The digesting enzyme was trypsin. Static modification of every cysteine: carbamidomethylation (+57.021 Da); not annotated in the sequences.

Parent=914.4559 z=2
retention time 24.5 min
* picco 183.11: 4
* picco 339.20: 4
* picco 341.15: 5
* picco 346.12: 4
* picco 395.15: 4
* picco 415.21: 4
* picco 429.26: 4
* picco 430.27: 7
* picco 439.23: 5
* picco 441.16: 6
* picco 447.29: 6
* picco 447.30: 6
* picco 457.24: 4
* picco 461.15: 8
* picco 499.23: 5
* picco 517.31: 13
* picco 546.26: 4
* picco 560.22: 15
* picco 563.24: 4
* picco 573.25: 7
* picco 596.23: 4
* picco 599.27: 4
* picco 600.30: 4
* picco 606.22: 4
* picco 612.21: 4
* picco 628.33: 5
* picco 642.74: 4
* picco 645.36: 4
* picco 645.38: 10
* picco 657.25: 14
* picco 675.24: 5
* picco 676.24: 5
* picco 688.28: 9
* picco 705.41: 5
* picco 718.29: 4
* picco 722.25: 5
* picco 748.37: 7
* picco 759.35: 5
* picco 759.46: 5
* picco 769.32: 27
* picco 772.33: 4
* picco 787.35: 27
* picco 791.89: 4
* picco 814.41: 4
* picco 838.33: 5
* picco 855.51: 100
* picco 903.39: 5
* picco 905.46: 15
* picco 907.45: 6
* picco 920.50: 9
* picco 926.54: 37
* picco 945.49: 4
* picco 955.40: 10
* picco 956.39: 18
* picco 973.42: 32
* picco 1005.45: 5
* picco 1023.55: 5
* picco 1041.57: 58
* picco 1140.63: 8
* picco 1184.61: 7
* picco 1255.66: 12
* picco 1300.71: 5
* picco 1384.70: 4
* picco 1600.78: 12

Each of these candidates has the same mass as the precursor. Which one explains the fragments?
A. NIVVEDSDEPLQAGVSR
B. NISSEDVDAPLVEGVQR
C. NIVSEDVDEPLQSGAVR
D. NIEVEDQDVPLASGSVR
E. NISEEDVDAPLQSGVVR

Candidate E: NISEEDVDAPLQSGVVR. Counting the matched b and y ions gives 1 for A, 1 for B, 1 for C, 1 for D and 15 for E.

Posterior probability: 99%
Fragment assignments:
855.51	y8
1041.57	y10
926.54	y9
973.42	b9
769.32	b7-H2O
787.35	b7
956.39	b9-NH3
905.46	precursor-H2O++
517.31	y5
1600.78	y15
1255.66	y12
955.40	b9-H2O
688.28	b6
461.15	internal-SEED
1140.63	y11
430.27	y4
748.37	y14-H2O++
573.25	b5
759.35	a7
628.33	y12++
1023.55	y10-H2O
791.89	y15-H2O++
339.20	internal-PLQ
346.12	internal-SEE
1384.70	y13
645.36	y6